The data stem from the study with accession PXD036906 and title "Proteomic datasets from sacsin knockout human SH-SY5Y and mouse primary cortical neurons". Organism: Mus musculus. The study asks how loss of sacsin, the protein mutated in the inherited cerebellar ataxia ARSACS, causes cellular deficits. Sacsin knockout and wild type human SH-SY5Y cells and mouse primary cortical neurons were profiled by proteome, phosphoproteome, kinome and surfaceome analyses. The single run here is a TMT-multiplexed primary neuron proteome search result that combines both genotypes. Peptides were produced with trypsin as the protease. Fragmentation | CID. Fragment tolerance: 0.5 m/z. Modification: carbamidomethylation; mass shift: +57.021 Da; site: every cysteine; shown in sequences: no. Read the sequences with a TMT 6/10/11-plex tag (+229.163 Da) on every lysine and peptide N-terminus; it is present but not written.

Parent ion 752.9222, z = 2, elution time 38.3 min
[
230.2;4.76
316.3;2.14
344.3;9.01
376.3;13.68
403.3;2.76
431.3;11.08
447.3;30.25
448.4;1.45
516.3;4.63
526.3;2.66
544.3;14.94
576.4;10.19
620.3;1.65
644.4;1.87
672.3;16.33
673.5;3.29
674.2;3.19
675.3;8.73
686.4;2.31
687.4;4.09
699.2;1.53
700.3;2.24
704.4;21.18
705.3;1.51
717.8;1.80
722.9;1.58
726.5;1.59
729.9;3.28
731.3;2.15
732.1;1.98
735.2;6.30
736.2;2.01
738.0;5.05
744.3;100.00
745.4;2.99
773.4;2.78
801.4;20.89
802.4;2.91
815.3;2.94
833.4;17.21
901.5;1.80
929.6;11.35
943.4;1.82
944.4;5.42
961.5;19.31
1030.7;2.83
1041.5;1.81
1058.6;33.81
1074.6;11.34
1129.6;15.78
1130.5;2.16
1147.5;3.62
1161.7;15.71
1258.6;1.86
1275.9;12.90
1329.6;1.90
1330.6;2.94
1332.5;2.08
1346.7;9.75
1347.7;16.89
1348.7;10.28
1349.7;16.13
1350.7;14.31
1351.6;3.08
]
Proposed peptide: NSLQEQEAK
P(correct): 0.99
Modified residues: only the fixed ones
Theoretical neutral mass: 1503.8299 Da
Mass error: -0.0 ppm
Bond coverage: 8 of 8
Protein match: Ubiquitin carboxyl-terminal hydrolase 34 (Usp34, Q6ZQ93)
Position in protein: 3368-3376
Residues the ladder does not order: none
Interpreted peaks: prec-H2O++ = 744.3; b7 = 1058.6; y2 = 447.3; y4 = 704.4; b5 = 801.4; y6 = 961.5; y5 = 833.4; b4 = 672.3; b8 = 1129.6; y8 = 1161.7; b3 = 544.3; y1 = 376.3; b6 = 929.6; y7 = 1074.6; b2 = 431.3; y3 = 576.4; b1 = 344.3; a3 = 516.3; y4-NH3 = 687.4; b4 M+1 = 673.5; b5 M+1 = 802.4; a5 = 773.4; a2 = 403.3; b3-H2O = 526.3; y4-H2O = 686.4; b8 M+1 = 1130.5; a1 = 316.3; b7-NH3 = 1041.5; y4 M+1 = 705.3; y2 M+1 = 448.4